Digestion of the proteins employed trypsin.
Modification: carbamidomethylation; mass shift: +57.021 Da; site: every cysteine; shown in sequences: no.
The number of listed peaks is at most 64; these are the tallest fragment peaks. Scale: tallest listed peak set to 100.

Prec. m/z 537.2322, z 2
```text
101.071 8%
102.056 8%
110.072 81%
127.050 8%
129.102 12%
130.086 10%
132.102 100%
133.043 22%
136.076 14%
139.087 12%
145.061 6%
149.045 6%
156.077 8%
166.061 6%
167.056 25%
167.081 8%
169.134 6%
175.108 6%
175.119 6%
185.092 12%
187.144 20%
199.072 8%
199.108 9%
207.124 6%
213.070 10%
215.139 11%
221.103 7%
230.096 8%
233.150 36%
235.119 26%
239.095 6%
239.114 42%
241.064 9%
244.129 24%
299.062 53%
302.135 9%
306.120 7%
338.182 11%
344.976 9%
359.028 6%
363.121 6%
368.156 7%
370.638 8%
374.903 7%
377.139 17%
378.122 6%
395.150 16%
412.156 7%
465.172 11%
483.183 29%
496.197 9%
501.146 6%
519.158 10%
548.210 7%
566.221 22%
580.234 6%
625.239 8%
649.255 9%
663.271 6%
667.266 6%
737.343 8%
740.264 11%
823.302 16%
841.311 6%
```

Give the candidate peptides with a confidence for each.
CPHTEDTTI (very high, 99%)

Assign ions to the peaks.
132.102 y1, 110.072 Imm-H, 233.150 y2, 483.183 int(HTED), 133.043 a1, 377.139 b3-H2O, 395.150 b3, 823.302 b7-H2O, 215.139 y2-H2O, 740.264 b6, 496.197 b4, 370.638 b6++, 230.096 a2, 625.239 b5, 102.056 Imm-E, 412.156 b7-H2O++, 368.156 int(HTE), 580.234 int(PHTED), 841.311 b7

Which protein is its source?
Uromodulin (Umod, P27590), residues 530 to 538.

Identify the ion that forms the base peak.
Ion: y1. m/z: 132.102. Corresponds to the last residue (I), charge 1+.